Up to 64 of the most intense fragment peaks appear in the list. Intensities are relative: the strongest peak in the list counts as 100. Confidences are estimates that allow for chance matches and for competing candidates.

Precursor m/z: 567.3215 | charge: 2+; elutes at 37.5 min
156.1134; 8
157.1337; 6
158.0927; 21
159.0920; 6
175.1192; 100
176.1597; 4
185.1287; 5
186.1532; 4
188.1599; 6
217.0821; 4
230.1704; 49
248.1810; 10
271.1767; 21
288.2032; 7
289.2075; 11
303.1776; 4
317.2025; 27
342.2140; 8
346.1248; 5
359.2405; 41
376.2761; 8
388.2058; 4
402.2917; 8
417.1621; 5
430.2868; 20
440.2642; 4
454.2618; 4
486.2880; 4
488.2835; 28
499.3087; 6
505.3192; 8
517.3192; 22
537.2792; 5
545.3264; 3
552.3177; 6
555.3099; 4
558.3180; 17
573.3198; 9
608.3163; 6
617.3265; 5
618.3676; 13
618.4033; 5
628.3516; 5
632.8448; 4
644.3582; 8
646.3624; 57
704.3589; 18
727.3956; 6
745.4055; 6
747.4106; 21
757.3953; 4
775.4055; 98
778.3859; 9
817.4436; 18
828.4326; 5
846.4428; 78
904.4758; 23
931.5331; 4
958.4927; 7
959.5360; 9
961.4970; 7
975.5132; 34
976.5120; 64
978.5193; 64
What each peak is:
157.1337,internal AL-CO
158.0927,y1-NH3
175.1192,y1
185.1287,internal AL
217.0821,internal SE
230.1704,cleaved tag
271.1767,y2-NH3
288.2032,y2
289.2075,a1
317.2025,b1
342.2140,y3-NH3
346.1248,internal SEE
359.2405,y3
402.2917,a2
417.1621,internal SEEA
430.2868,b2
488.2835,y4
499.3087,b3-H2O
517.3192,b3
558.3180,precursor-H2O²⁺
617.3265,y5
618.3676,a4
628.3516,b4-H2O
646.3624,b4
704.3589,y6
747.4106,a5
757.3953,b5-H2O
775.4055,b5
817.4436,y7
828.4326,b6-H2O
846.4428,b6
Sequence: (tmt)-SLSEEALR
Confidence: secure
Mods: a TMT 6/10/11-plex tag on the N-terminus; Precursor mass error: -0.6 ppm; Explained intensity: 67%; Bond coverage: 7 of 7; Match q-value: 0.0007; From protein: Methionine aminopeptidase (MAP1A, Q9VC48); Residues: 104-111; Neutral mass: 1132.628 Da

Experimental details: Biological source: Drosophila melanogaster. Experimental condition: run type: fraction series; strain: w1118; material: thorax (skeletal muscle), male; mixed conditions: age 1 week and 8 weeks; fraction: 7. The protease here was trypsin. The mass spectrometer used was Orbitrap Fusion, with HCD as the fragmentation method.